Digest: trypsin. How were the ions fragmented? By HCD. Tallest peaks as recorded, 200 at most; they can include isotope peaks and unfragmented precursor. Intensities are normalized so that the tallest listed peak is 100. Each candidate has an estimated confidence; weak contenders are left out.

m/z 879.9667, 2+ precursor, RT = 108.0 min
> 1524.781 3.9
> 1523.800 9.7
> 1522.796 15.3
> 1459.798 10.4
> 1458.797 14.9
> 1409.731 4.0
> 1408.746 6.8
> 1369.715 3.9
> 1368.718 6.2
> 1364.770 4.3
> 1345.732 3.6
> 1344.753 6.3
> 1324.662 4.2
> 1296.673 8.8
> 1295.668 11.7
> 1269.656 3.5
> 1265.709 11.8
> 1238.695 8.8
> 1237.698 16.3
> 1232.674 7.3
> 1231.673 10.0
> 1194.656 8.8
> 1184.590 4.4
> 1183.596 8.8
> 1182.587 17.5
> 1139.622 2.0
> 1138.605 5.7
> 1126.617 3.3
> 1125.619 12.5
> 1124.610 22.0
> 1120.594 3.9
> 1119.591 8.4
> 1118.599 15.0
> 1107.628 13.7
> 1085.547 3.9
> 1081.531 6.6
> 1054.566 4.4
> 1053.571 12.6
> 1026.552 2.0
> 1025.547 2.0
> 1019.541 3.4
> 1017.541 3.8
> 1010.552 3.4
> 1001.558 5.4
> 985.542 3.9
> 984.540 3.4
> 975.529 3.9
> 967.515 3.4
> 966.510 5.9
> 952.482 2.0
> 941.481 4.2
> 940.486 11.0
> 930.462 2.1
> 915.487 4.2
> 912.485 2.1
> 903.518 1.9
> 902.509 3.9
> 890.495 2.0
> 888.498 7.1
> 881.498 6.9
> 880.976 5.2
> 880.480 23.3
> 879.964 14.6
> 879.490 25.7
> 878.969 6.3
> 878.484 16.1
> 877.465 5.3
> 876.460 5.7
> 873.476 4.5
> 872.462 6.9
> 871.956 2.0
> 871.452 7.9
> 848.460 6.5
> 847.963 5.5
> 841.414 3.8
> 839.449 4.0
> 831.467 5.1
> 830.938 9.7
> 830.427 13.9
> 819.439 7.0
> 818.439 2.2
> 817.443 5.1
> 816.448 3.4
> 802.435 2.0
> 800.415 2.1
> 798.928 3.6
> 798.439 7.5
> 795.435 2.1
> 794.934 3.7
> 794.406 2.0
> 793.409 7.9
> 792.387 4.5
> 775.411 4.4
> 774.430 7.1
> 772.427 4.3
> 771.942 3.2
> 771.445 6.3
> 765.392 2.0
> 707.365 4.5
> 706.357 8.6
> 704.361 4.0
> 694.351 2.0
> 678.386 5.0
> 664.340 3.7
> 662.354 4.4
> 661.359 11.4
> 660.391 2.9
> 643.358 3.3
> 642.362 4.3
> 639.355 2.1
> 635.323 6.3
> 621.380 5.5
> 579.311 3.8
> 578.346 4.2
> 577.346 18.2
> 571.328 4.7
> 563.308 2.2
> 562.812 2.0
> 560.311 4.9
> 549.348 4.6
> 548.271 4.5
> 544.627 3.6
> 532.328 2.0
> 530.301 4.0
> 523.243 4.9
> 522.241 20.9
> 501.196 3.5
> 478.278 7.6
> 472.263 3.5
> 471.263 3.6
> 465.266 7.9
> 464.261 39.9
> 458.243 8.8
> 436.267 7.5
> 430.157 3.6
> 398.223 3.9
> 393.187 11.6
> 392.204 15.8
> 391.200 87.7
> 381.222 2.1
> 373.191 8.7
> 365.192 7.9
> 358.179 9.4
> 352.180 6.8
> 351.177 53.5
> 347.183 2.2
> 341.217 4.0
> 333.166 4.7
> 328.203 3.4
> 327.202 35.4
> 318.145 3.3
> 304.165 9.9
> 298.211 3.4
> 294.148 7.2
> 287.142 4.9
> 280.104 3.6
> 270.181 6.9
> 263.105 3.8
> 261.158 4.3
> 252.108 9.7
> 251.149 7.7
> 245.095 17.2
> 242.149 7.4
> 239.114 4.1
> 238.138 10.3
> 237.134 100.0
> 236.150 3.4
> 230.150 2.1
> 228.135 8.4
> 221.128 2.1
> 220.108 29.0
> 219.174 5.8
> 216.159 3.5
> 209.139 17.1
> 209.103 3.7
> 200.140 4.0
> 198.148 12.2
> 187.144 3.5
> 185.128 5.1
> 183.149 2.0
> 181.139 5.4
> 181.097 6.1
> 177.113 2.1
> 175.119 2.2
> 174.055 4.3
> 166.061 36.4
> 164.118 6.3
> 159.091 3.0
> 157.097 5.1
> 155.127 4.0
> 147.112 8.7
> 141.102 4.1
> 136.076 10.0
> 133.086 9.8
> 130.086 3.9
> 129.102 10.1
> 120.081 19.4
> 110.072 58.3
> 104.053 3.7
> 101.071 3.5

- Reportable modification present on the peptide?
  Yes: oxidation on M14.

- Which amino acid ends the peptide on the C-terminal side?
  Lysine, K.

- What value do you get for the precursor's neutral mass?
  The calculation (m/z − 1.00728) × 2 returns 1757.919 Da.

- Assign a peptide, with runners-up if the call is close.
  VHNLITDFLALMPM[Oxidation]K
Probability correct: 99%

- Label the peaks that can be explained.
  b2 (237.13), y3 (391.20), imm. H (110.07), b3 (351.18), b4 (464.26), y3-CH4SO (327.20), b10 (1124.61), y4 (522.24), imm. F (120.08), b5 (577.35), y10 (1182.59), int(PM[Oxidation]) (245.10), a2 (209.14), b11 (1237.70), y3 M+1 (392.20), y13 (1522.80), y13-CH4SO (1458.80), parent^2+ (879.96), y14^2+ (830.43), b9 (1053.57), b10 M+1 (1125.62), y11 (1295.67), b6-NH3 (661.36), b8 (940.49), y13-CH4SO M+1 (1459.80), b2 M+1 (238.14), y1-H2O (129.10), y11-CH4SO (1231.67), int(HN) (252.11), y13 M+1 (1523.80), y4-CH4SO (458.24), y10 M+1 (1183.60), y11 M+1 (1296.67), b11 M+1 (1238.70), y1 (147.11), y3-H2O (373.19), y6 (706.36), int(NL) (228.14), b7 (793.41), parent-NH3^2+ (871.45), b4 M+1 (465.27), int(HNL) (365.19), int(HNLI) (478.28), a4 (436.27), y11-CH4SO M+1 (1232.67), y2 (294.15), y7 (819.44), b3 M+1 (352.18), y12 (1408.75), y9 (1081.53), parent-CH4SO^2+ M+1 (848.46), y5 (635.32), y12-CH4SO (1344.75), b12 (1368.72), y8 (966.51), parent-CH4SO^2+ (847.96), int(LA) (185.13), b6 (678.39), b5-NH3 (560.31), y4 M+1 (523.24), y5-CH4SO (571.33), b3-H2O (333.17), a5 (549.35), y6 M+1 (707.37), b7-H2O (775.41), y10 M+2 (1184.59), b9 M+1 (1054.57), y6-CH4SO (642.36), int(FL) (261.16), b5 M+1 (578.35), int(NL-CO) (200.14), int(NLI) (341.22), y8-CH4SO (902.51), b12 M+1 (1369.72), y1-NH3 (130.09), y9-CH4SO (1017.54), imm. M (104.05), y8 M+1 (967.52), y3-CH4SO M+1 (328.20), int(LAL) (298.21), b10 M+2 (1126.62), b6-H2O (660.39), b10^2+ M+1 (563.31), y2-CH4SO (230.15), a8 (912.49), b10^2+ (562.81), parent-NH3^2+ M+1 (871.96), b7 M+1 (794.41), y8-CH4SO M+1 (903.52)

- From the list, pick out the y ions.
  y1, y2, y3, y4, y5, y6, y7, y8, y9, y10, y11, y12, y13 and y14.

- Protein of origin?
  Nuclear pore complex protein Nup205 (NUP205, Q92621), residues 392 to 406.

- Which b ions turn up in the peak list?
  b2, b3, b4, b5, b6, b7, b8, b9, b10, b11 and b12.

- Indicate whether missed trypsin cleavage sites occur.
  None were missed.